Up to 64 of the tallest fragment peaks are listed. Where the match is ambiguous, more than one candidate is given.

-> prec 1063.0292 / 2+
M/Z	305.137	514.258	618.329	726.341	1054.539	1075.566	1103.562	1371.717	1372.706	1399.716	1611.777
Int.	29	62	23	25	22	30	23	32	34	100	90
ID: YQGIRPAPGYPAQPDHTEK, probability 60%
Peaks accounted for:
  514.258 y4
  618.329 b5
  726.341 y6
  1075.566 a10
  1103.562 b10
  1371.717 a13
  1399.716 b13
  1611.777 b15

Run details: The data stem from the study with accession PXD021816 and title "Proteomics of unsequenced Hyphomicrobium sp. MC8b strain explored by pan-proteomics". Source organism: Hyphomicrobium sp. MC8b. Sample conditions: strain: MC8b; material: cells; medium: mineral minimal medium; time: exponential phase; genome: PRJEB40967. Digest: trypsin. The instrument in this experiment was Q Exactive HF.